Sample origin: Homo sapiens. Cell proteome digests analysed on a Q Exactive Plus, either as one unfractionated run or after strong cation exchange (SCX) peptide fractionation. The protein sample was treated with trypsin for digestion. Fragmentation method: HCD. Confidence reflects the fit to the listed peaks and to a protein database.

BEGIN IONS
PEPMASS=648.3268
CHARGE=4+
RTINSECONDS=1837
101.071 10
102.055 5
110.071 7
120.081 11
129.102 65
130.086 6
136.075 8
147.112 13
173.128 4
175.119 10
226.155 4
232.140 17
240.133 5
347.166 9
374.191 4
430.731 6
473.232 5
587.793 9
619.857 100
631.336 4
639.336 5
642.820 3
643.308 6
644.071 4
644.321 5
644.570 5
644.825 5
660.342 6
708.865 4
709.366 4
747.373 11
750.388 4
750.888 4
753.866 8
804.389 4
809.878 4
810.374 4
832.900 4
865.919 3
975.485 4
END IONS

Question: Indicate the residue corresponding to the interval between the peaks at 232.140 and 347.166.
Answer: The spacing of 115.026 matches asparagine (N) with deamidation, whose residue mass is 115.027.

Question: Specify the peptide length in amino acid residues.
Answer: The peptide has 24 residues.

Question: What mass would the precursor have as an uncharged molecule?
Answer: First m/z − 1.00728, then × 4: 2589.278 Da.

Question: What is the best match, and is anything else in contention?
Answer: {"KSEKPLENGTGFQAQDISGQKN(+0.98)GR": 0.99}

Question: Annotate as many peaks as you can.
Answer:
101.071	Q immonium
102.055	E immonium
120.081	F immonium
175.119	y1
232.140	y2
347.166	y3
374.191	y7++
430.731	y8++
587.793	y11++
642.820	y12-H2O++
643.308	y6-NH3
644.071	p-NH3++++
644.321	b18+++
644.825	b12++
660.342	y6
747.373	y7
753.866	y14++
804.389	y15++
832.900	y16++
865.919	b16++
975.485	y9

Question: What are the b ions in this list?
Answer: b12, b16 and b18.

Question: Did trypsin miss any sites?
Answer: 2 altogether: after K1 and K21.

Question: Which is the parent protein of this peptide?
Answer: E3 SUMO-protein ligase RanBP2 (RANBP2, P49792), residues 1911 to 1934.